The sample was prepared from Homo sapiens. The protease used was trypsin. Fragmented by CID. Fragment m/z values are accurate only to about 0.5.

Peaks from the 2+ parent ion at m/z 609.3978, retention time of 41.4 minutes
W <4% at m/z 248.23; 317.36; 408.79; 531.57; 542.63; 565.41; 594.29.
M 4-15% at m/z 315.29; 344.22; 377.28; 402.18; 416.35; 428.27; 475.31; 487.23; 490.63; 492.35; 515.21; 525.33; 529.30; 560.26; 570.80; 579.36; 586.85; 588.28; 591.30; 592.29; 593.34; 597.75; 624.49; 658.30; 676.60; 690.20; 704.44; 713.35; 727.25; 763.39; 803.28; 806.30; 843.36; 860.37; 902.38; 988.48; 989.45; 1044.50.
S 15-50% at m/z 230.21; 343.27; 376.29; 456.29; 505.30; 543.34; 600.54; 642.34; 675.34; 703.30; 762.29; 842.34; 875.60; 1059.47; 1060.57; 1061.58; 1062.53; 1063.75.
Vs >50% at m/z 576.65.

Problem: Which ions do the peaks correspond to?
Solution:
mz,ion
576.65,y_3+
875.60,y_6+
376.29,y_1+
762.29,y_5+
600.54,prec-H2O++
343.27,b_1+
456.29,b_2+
543.34,b_3+
842.34,b_6+
675.34,y_4+
642.34,b_4+
505.30,y_2+
624.49,b_4-H2O+
713.35,b_5+
515.21,a_3+
315.29,a_1+
763.39,y_5+ M+1
843.36,b_6+ M+1
658.30,y_4-NH3+
428.27,a_2+
525.33,b_3-H2O+
377.28,y_1+ M+1
487.23,y_2-H2O+

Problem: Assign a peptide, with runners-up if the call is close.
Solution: (tmt)-LLSVAEK(tmt)
Confidence: 99%